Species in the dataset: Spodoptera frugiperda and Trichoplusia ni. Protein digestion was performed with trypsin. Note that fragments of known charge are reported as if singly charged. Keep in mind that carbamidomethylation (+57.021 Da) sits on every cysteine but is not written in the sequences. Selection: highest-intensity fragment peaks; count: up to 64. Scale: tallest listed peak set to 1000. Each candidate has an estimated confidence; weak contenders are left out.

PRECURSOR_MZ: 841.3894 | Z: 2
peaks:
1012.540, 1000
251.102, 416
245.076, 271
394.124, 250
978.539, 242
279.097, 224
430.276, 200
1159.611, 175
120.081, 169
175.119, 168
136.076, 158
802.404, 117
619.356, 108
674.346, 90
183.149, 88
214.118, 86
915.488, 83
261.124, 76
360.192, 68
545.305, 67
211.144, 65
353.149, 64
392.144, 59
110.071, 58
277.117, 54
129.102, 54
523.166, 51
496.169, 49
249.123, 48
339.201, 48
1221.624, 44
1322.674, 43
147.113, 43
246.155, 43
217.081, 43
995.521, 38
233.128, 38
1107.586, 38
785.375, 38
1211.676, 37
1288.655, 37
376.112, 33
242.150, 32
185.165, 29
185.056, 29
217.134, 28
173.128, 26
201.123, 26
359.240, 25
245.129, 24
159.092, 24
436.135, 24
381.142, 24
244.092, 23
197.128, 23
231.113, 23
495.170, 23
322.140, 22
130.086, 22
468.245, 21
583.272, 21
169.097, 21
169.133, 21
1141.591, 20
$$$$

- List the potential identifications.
  1) DYDEFPLQEDALAR, probability 0.99

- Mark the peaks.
  120.081: imm. F, 136.076: imm. Y, 175.119: y1, 183.149: int(PL-CO), 211.144: int(PL), 217.081: int(DE-CO), 217.134: int(FP-CO), 242.150: int(LQ), 245.076: int(DE), 245.129: int(FP), 246.155: y2, 249.123: int(EF-CO), 251.102: a2, 277.117: int(EF), 279.097: b2, 339.201: int(PLQ), 359.240: y3, 376.112: b3-H2O, 392.144: int(DEF), 394.124: b3, 430.276: y4, 468.245: int(PLQE), 495.170: a4, 523.166: b4, 545.305: y5, 583.272: int(PLQED), 674.346: y6, 785.375: y7-NH3, 802.404: y7, 915.488: y8, 995.521: y9-NH3, 1012.540: y9, 1141.591: y10-H2O, 1159.611: y10, 1288.655: y11

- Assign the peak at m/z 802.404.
  It is y7 at m/z 802.404: the last 7 residues (QEDALAR), charge 1+.

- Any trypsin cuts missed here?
  No missed cleavages.

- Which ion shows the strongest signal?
  m/z: 1012.540 | Ion: y9 | Description: the last 9 residues (PLQEDALAR), charge 1+